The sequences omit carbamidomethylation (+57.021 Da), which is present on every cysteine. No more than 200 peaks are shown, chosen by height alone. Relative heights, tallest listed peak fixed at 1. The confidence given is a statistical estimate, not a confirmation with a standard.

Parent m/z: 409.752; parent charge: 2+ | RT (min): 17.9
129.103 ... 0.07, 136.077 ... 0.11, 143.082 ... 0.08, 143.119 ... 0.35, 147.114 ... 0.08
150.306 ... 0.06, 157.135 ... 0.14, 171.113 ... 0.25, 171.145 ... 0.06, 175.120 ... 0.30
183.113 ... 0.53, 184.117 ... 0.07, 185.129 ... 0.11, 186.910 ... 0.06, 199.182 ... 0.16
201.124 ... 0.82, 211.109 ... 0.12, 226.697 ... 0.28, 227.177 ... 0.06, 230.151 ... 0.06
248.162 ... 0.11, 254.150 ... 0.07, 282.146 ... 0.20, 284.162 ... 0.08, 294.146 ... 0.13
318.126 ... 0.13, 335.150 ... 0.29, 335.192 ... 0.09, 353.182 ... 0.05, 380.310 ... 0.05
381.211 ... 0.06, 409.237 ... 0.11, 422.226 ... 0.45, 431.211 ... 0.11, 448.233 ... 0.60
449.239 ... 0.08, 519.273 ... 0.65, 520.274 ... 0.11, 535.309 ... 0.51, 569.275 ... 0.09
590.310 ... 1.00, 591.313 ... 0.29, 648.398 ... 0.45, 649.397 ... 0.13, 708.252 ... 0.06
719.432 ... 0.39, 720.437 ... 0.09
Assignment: VAIISSTK - 0.99
Modifications: none; Elemental formula: C36H67N9O12; Monoisotopic mass: 817.4909 Da; From protein: Pre-mRNA-processing factor 40 homolog A (PRPF40A, O75400); Organism: Homo sapiens; Order not shown by the fragments: none
Peak annotations:
y1 +K: 147.114
y2 +T: 248.162
y3 +S: 335.192
y4 +S: 422.226
y5 +I: 535.309
y6 +I: 648.398
y7 +A: 719.432
b2 +VA: 171.113
y1-H2O: 129.103
y2-H2O: 230.151
a2: 143.119
y6 iso1: 649.397
y7 iso1: 720.437

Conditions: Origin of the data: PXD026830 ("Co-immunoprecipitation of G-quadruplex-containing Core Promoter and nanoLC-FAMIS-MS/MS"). The analysed material came from Homo sapiens. Biotinylated G4-containing core promoter DNA on streptavidin beads incubated with HEK293T nuclear extract ± TMPyP4; on-bead two-step trypsin digestion in urea, C18 StageTip desalting; EASY-nLC Hypersil GOLD C18, 3 h gradient, Orbitrap Exploris 480 with FAIMS Pro. Protein cleavage by trypsin. Acquisition: HCD on Orbitrap Exploris 480.